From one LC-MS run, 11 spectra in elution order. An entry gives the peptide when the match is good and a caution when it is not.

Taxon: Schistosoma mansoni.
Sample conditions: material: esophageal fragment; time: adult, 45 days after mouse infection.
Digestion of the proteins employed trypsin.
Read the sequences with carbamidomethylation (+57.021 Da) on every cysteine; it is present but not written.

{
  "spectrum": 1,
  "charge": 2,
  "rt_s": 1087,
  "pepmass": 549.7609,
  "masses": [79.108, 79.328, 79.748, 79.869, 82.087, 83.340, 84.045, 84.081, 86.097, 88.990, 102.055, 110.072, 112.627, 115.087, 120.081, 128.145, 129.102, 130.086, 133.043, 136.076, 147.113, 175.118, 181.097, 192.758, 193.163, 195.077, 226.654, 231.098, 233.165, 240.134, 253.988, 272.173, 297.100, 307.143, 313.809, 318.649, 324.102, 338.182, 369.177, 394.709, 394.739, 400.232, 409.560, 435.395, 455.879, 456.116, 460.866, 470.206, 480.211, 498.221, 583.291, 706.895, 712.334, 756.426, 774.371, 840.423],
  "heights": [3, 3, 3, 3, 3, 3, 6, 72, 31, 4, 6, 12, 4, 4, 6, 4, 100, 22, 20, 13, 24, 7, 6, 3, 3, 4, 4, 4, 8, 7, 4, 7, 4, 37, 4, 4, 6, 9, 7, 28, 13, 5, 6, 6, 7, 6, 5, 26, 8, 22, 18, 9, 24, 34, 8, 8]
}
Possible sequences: {"EEKEIYCK": "99%"}
Precursor mass error: +0.9 ppm
Share of listed intensity explained: 63%
Source protein: Putative crp1/csrp1/crip1 (G4VJG3)
Protein positions: 158-165
Annotated peaks: 84.05 [imm. E-H2O] | 84.08 [imm. K-NH3] | 86.10 [imm. L/I] | 102.06 [a1] | 129.10 [y1-H2O] | 130.09 [y1-NH3] | 133.04 [imm. C(cam)] | 136.08 [imm. Y] | 147.11 [y1] | 231.10 [a2] | 307.14 [y2] | 369.18 [b3-H2O] | 470.21 [y3] | 498.22 [b4-H2O] | 583.29 [y4] | 712.33 [y5] | 774.37 [b6-H2O] | 840.42 [y6]

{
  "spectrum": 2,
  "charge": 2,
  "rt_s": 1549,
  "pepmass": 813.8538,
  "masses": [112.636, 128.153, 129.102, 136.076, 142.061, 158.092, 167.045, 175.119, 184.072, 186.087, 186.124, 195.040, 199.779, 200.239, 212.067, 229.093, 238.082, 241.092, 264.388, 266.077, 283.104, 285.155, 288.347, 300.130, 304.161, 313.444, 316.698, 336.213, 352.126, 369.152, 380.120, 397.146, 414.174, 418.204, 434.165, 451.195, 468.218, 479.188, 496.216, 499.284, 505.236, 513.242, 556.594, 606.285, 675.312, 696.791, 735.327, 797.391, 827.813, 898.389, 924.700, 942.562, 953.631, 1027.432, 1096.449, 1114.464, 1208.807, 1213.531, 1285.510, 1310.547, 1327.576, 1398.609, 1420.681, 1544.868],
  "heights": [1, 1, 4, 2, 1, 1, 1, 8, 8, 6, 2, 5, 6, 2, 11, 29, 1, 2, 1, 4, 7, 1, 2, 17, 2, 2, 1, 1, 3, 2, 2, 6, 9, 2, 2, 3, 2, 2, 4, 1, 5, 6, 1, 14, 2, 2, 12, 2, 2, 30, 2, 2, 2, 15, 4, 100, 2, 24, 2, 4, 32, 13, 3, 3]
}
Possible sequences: {"NNANVSEYETSNER": "99%"}
Precursor mass error: +0.8 ppm
Share of listed intensity explained: 81%
Annotated peaks: 136.08 [imm. Y] | 158.09 [y1-NH3] | 175.12 [y1] | 186.09 [int(NA)] | 212.07 [b2-NH3] | 229.09 [b2] | 283.10 [b3-NH3] | 285.16 [int(ANV)] | 300.13 [b3] | 304.16 [y2] | 397.15 [b4-NH3] | 414.17 [b4] | 418.20 [y3] | 496.22 [b5-NH3] | 505.24 [y4] | 513.24 [b5] | 606.29 [y5] | 735.33 [y6] | 898.39 [y7] | 1027.43 [y8] | 1096.45 [y9-H2O] | 1114.46 [y9] | 1213.53 [y10] | 1310.55 [y11-NH3] | 1327.58 [y11] | 1398.61 [y12]

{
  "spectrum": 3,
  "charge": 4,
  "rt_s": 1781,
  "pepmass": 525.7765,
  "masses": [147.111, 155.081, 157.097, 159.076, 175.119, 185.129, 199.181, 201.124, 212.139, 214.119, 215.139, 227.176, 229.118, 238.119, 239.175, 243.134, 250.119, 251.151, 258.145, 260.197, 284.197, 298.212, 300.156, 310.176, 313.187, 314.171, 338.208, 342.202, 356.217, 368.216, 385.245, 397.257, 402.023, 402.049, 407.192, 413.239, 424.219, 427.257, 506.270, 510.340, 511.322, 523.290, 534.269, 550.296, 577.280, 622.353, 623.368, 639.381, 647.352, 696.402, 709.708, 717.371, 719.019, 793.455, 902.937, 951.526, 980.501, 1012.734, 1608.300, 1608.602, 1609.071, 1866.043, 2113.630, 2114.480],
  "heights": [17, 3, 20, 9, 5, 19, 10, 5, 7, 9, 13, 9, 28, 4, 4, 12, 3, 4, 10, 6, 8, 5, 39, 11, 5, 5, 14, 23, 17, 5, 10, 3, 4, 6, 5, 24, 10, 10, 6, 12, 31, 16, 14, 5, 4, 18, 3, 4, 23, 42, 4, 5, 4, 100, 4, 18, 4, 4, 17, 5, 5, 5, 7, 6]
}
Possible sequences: {"KGLGGETRPSHGDSVVVNYK": "90%"}
Precursor mass error: +0.4 ppm
Share of listed intensity explained: 11%
Annotated peaks: 147.11 [y1] | 310.18 [y2] | 407.19 [y3-NH3] | 424.22 [y3] | 523.29 [y4] | 622.35 [y5] | 980.50 [y9]
Another precursor seems to contribute: VGTPGELHIK/2 at m/z 525.80, with 157.10 [b2] | 258.15 [b3] | 260.20 [y2] | 397.26 [y3] | 510.34 [y4] | 639.38 [y5] | 696.40 [y6] | 793.46 [y7] | 951.53 [y9]

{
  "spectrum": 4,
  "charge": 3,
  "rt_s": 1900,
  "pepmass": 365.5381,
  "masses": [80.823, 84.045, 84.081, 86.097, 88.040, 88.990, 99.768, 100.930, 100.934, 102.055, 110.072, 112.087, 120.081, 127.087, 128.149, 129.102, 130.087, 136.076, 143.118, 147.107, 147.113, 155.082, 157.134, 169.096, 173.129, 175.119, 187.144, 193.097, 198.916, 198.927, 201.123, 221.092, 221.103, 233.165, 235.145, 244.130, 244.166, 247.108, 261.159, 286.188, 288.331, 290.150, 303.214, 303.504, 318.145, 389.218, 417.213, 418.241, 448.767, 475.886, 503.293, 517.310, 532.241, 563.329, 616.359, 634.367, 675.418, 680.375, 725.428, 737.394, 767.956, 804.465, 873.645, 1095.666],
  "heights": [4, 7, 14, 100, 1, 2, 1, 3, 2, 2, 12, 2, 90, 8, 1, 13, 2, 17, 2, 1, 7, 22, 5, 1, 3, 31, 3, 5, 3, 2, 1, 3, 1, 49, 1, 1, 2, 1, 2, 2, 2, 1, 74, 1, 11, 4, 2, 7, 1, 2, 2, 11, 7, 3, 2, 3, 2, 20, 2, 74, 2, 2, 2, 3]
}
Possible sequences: {"FIPGYVDKR": "99%"}
Precursor mass error: +0.4 ppm
Share of listed intensity explained: 83%
Source protein: B41 domain-containing protein (A0A3Q0KHF0)
Protein positions: 167-175
Annotated peaks: 84.08 [imm. K-NH3] | 86.10 [imm. L/I] | 88.04 [imm. D] | 112.09 [imm. R-NH3] | 120.08 [imm. F] | 127.09 [int(PG-CO)] | 136.08 [imm. Y] | 155.08 [int(PG)] | 175.12 [y1] | 193.10 [int(GY-CO)] | 221.09 [int(GY)] | 233.17 [a2] | 244.13 [int(DK)] | 261.16 [b2] | 286.19 [y2-NH3] | 303.21 [y2] | 318.15 [int(PGY)] | 417.21 [int(PGYV)] | 418.24 [y3] | 517.31 [y4] | 532.24 [int(PGYVD)] | 680.38 [y5] | 737.39 [y6]

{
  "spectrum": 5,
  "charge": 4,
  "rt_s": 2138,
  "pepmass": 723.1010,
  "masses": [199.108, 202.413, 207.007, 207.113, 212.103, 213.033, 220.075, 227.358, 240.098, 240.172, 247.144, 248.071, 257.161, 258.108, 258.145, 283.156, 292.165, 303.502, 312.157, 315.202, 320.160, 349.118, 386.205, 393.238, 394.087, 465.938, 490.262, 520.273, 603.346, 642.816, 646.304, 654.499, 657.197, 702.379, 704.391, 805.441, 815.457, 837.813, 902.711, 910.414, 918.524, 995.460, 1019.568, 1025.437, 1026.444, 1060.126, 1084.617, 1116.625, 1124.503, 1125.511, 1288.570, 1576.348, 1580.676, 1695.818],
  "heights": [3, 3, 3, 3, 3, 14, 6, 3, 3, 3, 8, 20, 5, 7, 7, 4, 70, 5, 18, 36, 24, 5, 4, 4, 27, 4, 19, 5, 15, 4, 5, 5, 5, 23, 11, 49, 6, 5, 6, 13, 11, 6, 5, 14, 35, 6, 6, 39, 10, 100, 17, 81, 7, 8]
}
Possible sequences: {"SCTSFGNNHQNSKPVDPTITTLSQQK": "90%"}
Precursor mass error: +0.9 ppm
Share of listed intensity explained: 26%
Source protein: Vesicle docking protein P115, putative (A0A3Q0KST3)
Protein positions: 658-683
Annotated peaks: 220.08 [a2] | 248.07 [b2] | 257.16 [y2-H2O] | 258.15 [y2-NH3] | 312.16 [int(PVD)] | 349.12 [b3] | 386.21 [y3-NH3] | 490.26 [y4] | 603.35 [y5] | 704.39 [y6] | 805.44 [y7] | 918.52 [y8] | 1019.57 [y9] | 1116.63 [y10]

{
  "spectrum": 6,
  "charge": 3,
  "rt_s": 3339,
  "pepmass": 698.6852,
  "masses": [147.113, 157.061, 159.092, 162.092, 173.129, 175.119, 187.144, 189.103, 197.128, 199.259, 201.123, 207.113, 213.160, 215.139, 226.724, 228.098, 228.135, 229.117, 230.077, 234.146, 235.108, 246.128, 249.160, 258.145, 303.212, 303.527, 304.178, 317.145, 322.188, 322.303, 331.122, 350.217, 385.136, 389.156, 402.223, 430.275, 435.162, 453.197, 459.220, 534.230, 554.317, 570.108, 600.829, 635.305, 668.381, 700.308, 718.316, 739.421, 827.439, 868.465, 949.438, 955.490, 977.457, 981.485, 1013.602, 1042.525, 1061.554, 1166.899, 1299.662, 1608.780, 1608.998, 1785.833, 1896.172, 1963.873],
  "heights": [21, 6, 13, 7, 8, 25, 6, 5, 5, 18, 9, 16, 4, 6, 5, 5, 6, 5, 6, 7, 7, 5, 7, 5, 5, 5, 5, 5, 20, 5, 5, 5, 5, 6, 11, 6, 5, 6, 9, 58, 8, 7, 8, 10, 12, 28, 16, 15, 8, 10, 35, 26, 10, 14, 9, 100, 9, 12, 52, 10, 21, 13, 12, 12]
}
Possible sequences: {"FSTGAMSLGSISSEAHTALAR": "90%"}
Precursor mass error: +6.0 ppm
Share of listed intensity explained: 34%
Annotated peaks: 175.12 [y1] | 207.11 [a2] | 235.11 [b2] | 258.15 [int(SLG)] | 317.15 [int(STGA)] | 430.28 [y4] | 668.38 [y6] | 739.42 [y7] | 868.47 [y8] | 955.49 [y9] | 1042.53 [y10] | 1299.66 [y13]

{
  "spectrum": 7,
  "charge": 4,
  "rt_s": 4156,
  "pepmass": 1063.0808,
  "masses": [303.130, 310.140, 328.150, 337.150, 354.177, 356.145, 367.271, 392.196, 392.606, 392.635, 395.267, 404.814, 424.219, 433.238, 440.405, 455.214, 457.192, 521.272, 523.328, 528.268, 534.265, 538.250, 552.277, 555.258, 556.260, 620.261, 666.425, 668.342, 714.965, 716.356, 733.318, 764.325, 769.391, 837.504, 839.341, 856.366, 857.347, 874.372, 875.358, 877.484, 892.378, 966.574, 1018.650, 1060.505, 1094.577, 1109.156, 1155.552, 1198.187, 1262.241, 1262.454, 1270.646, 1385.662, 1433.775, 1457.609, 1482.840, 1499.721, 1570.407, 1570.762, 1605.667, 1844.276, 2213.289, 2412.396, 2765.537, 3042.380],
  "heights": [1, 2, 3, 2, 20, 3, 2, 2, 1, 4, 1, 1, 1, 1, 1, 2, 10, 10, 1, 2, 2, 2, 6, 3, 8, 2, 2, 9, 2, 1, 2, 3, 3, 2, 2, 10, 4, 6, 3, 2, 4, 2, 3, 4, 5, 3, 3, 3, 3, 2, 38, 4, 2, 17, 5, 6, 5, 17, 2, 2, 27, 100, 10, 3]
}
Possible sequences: {"TSNLM(ox)NSQPALLPTPQQPTPSVGTVATIQLEVPRPPAIIR": "60%"}
Annotated peaks: 303.13 [b3] | 354.18 [int(PQQ)] | 395.27 [int(PALL)] | 424.22 [int(PTPQ)] | 552.28 [int(PTPQQ)] | 666.43 [y6] | 764.33 [b7] | 837.50 [y15++] | 874.37 [b8-H2O] | 875.36 [b8-NH3] | 892.38 [b8] | 1018.65 [y9] | 1155.55 [b11-H2O] | 1198.19 [y23-NH3++] | 1262.24 [y24-NH3++] | 2412.40 [y23] | 2765.54 [y26]

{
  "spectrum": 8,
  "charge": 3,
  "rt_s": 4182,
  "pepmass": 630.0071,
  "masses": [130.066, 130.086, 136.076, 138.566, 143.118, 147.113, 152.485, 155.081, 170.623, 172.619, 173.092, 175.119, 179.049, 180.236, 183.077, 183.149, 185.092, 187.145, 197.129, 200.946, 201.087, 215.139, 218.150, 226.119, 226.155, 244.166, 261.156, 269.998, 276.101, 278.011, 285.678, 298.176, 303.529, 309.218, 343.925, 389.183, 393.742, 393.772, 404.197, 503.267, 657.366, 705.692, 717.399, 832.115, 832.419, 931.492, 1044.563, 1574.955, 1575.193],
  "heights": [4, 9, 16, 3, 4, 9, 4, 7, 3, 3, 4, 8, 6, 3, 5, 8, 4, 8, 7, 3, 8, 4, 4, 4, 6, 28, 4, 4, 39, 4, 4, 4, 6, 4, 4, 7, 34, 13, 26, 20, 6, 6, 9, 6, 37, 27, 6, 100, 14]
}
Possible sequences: {"EALLGGTTTIVDTIVCPK": "99%"}
Precursor mass error: -1.5 ppm
Share of listed intensity explained: 34%
Annotated peaks: 130.09 [y1-NH3] | 147.11 [y1] | 173.09 [a2] | 183.08 [b2-H2O] | 201.09 [b2] | 226.16 [y2-H2O] | 244.17 [y2] | 404.20 [y3] | 503.27 [y4] | 717.40 [y6] | 832.42 [y7] | 931.49 [y8]

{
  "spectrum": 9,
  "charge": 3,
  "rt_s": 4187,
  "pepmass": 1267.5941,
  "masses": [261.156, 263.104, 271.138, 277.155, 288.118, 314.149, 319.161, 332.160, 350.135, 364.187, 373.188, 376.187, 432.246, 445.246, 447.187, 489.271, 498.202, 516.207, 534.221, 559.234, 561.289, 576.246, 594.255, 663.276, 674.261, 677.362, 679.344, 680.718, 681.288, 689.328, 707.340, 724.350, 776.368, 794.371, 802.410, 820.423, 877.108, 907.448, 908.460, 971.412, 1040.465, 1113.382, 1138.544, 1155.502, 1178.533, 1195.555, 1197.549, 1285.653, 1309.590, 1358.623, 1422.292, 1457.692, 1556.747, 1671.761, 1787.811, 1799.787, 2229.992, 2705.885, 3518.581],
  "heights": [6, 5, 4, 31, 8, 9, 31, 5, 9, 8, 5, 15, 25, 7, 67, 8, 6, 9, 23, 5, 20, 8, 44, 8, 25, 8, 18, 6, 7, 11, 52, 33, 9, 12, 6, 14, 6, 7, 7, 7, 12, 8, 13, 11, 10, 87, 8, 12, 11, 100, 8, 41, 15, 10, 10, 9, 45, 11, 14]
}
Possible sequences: {"IYSPSFDFIITGETPTGSTDDVVYGGNKDYEIDGK": "90%"}
Precursor mass error: -0.6 ppm
Share of listed intensity explained: 63%
Annotated peaks: 263.10 [int(FD)] | 277.16 [b2] | 288.12 [int(TGE)] | 314.15 [int(PSF-H2O)] | 319.16 [y3] | 332.16 [int(PSF)] | 350.14 [int(SFD)] | 364.19 [b3] | 376.19 [int(DFI)] | 432.25 [y4] | 447.19 [int(PSFD)] | 489.27 [int(DFII)] | 559.23 [int(PTGSTD)] | 561.29 [y5] | 594.26 [int(PSFDF)] | 707.34 [int(PSFDFI)] | 724.35 [y6] | 1138.54 [y10] | 1178.53 [y11-NH3] | 1195.56 [y11] | 1309.59 [y25++] | 1358.62 [y12] | 1457.69 [y13] | 1556.75 [y14]

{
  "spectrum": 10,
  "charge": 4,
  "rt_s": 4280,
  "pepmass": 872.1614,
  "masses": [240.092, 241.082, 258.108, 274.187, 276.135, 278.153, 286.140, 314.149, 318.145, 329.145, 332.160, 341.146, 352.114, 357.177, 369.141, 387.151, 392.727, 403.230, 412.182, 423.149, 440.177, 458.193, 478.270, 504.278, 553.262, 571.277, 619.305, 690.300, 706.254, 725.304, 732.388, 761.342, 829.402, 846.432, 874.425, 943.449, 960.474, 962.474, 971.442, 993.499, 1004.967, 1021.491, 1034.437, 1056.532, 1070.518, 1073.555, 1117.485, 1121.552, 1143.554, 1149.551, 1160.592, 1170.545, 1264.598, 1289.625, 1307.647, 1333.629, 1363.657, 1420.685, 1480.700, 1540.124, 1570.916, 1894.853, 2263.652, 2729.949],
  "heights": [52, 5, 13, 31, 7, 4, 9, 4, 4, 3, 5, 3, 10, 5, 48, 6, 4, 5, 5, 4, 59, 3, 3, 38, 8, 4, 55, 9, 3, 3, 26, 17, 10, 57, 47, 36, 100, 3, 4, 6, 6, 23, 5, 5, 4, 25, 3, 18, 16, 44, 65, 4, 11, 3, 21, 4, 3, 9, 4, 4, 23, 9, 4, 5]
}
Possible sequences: {"EQEALGDLGDDFKLNEDTSTFSLNNLDTEVR": "90%"}
Precursor mass error: +1.4 ppm
Share of listed intensity explained: 61%
Source protein: Clathrin light chain (G4VKR5)
Protein positions: 14-44
Annotated peaks: 241.08 [b2-NH3] | 258.11 [b2] | 274.19 [y2] | 286.14 [int(LGD)] | 329.15 [int(QEA)] | 357.18 [int(LNE)] | 369.14 [b3-H2O] | 387.15 [b3] | 403.23 [y3] | 440.18 [b4-H2O] | 458.19 [b4] | 504.28 [y4] | 553.26 [b5-H2O] | 571.28 [b5] | 619.31 [y5] | 725.30 [b7-H2O] | 732.39 [y6] | 829.40 [y7-NH3] | 846.43 [y7] | 943.45 [y8-NH3] | 960.47 [y8] | 1056.53 [y9-NH3] | 1073.56 [y9] | 1143.55 [y10-NH3] | 1160.59 [y10]

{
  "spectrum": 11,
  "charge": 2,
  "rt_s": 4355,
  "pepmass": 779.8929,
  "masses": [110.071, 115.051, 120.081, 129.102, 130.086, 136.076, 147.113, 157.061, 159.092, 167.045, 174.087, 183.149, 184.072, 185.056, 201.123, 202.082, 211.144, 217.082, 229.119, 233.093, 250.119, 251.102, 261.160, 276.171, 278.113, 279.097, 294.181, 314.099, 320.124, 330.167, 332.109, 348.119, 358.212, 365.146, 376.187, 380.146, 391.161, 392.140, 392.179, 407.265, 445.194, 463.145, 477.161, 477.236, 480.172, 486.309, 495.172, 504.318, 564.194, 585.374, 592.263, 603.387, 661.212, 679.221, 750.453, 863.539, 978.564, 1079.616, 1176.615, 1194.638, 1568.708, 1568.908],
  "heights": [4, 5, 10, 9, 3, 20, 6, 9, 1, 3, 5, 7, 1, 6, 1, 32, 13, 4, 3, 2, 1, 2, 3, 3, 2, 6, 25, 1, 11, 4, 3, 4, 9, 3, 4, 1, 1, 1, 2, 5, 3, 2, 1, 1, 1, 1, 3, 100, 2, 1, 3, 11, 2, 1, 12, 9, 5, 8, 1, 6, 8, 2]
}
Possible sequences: {"SNYDTDLFVPLFK": "99%"}
Precursor mass error: -0.2 ppm
Share of listed intensity explained: 87%
Source protein: Alanine--tRNA ligase (G4VNT2)
Protein positions: 256-268
Annotated peaks: 120.08 [imm. F] | 129.10 [y1-H2O] | 130.09 [y1-NH3] | 136.08 [imm. Y] | 147.11 [y1] | 174.09 [a2] | 183.15 [int(PL-CO)] | 184.07 [b2-H2O] | 185.06 [b2-NH3] | 201.12 [int(DL-CO)] | 202.08 [b2] | 211.14 [int(PL)] | 217.08 [int(DT)] | 229.12 [int(DL)] | 250.12 [int(NY-CO)] | 251.10 [int(YD-CO)] | 261.16 [int(LF)] | 276.17 [y2-H2O] | 278.11 [int(NY)] | 279.10 [int(YD)] | 294.18 [y2] | 314.10 [int(DTD-H2O)] | 330.17 [int(TDL)] | 332.11 [int(DTD)] | 348.12 [b3-NH3] | 358.21 [int(PLF)] | 365.15 [b3] | 376.19 [int(DLF)] | 380.15 [int(YDT)] | 407.27 [y3] | 445.19 [int(DTDL)] | 463.15 [b4-NH3] | 477.24 [int(TDLF)] | 480.17 [b4] | 486.31 [y4-H2O] | 495.17 [int(YDTD)] | 504.32 [y4] | 564.19 [b5-NH3] | 603.39 [y5] | 679.22 [b6-NH3] | 750.45 [y6] | 863.54 [y7] | 978.56 [y8] | 1079.62 [y9] | 1194.64 [y10]